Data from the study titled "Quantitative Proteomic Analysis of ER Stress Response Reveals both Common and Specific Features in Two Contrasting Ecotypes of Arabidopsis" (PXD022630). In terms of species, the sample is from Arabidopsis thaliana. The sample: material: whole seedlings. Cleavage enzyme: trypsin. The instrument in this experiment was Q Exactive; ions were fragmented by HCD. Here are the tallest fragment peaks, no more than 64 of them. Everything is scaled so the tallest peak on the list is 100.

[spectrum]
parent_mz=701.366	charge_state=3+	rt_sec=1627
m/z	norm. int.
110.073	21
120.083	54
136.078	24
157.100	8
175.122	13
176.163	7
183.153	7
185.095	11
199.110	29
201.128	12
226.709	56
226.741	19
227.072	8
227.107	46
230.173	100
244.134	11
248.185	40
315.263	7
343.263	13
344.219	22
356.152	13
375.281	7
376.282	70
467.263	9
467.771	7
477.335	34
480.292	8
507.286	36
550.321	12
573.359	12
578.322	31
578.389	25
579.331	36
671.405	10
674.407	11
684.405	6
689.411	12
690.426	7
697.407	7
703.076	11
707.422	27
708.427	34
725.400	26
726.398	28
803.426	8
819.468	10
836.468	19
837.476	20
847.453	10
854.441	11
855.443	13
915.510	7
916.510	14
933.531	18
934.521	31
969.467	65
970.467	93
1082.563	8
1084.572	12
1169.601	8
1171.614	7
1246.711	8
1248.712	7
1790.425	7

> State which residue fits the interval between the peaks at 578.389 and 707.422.
Gap of 129.033 observed, consistent with residue mass 129.043 for glutamate (E).

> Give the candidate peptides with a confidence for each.
(+229.16)-NYAFEDISPEETTK(+229.16) (confident)

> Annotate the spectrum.
whole tag (230.17), y1 (376.28), b6 (969.47), imm. F (120.08), b2 (507.29), y2 (477.34), b3 (578.32), y4 (707.42), b4 (725.40), y3 (578.39), imm. Y (136.08), b1 (344.22), y5 isotope (837.48), y5 (836.47), y6 (933.53), y6-NH3 (916.51), int(PEE) (356.15), y4-H2O (689.41), a3 (550.32), b5 (854.44), y5-NH3 (819.47), y6(2+) (467.26), b7 (1082.56), b8 (1169.60), y9 (1248.71), y4-H2O isotope (690.43), y6-H2O (915.51), y6(2+) isotope (467.77), a4 (697.41)

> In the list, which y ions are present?
y1, y2, y3, y4, y5, y6 and y9.